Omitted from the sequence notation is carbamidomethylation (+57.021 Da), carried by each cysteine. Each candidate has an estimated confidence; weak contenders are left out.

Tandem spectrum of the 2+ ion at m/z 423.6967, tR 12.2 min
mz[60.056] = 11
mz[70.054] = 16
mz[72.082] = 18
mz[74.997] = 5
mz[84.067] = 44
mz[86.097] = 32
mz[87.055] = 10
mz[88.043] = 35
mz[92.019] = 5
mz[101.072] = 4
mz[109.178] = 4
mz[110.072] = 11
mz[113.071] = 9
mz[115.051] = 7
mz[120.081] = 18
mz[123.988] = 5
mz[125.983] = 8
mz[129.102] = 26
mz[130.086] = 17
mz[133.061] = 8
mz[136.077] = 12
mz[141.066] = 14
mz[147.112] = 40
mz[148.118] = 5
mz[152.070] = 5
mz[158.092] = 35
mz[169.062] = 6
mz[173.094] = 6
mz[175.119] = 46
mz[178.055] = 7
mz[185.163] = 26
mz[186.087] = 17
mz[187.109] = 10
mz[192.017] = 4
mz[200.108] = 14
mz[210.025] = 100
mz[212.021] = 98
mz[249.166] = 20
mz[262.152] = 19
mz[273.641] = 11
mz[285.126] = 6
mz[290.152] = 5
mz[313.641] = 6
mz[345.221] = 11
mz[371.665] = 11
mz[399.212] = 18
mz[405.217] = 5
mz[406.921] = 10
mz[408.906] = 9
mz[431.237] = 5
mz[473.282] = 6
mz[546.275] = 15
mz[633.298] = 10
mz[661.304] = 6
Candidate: NADFHSR 0.99
Precursor error: +1.0 ppm
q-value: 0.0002
Taxon: Streptococcus pneumoniae
Observed mass: 845.379 Da
Annotation:
mz[60.056] = 11 (?)
mz[70.054] = 16 (?)
mz[72.082] = 18 (?)
mz[74.997] = 5 (?)
mz[84.067] = 44 (?)
mz[86.097] = 32 (?)
mz[87.055] = 10 (a1)
mz[88.043] = 35 (?)
mz[92.019] = 5 (?)
mz[101.072] = 4 (?)
mz[109.178] = 4 (?)
mz[110.072] = 11 (H immonium)
mz[113.071] = 9 (?)
mz[115.051] = 7 (?)
mz[120.081] = 18 (F immonium)
mz[123.988] = 5 (?)
mz[125.983] = 8 (?)
mz[129.102] = 26 (?)
mz[130.086] = 17 (?)
mz[133.061] = 8 (?)
mz[136.077] = 12 (?)
mz[141.066] = 14 (?)
mz[147.112] = 40 (?)
mz[148.118] = 5 (?)
mz[152.070] = 5 (?)
mz[158.092] = 35 (a2)
mz[169.062] = 6 (b2-NH3)
mz[173.094] = 6 (?)
mz[175.119] = 46 (y1)
mz[178.055] = 7 (?)
mz[185.163] = 26 (?)
mz[186.087] = 17 (b2)
mz[187.109] = 10 (?)
mz[192.017] = 4 (?)
mz[200.108] = 14 (?)
mz[210.025] = 100 (?)
mz[212.021] = 98 (?)
mz[249.166] = 20 (?)
mz[262.152] = 19 (y2)
mz[273.641] = 11 (y4++)
mz[285.126] = 6 (?)
mz[290.152] = 5 (?)
mz[313.641] = 6 (?)
mz[345.221] = 11 (?)
mz[371.665] = 11 (?)
mz[399.212] = 18 (y3)
mz[405.217] = 5 (?)
mz[406.921] = 10 (?)
mz[408.906] = 9 (?)
mz[431.237] = 5 (?)
mz[473.282] = 6 (?)
mz[546.275] = 15 (y4)
mz[633.298] = 10 (?)
mz[661.304] = 6 (y5)

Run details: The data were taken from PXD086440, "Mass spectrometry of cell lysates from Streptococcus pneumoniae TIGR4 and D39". The study's record names Streptococcus pneumoniae TIGR4 and Streptococcus pneumoniae D39. Conditions of this sample: strain: TIGR4; genotype: wild type; material: cell lysate; extract: size-exclusion fractions 4-5, >10 kDa, SDS-PAGE band. Enzyme: trypsin. Instrument for these spectra: Q Exactive HF.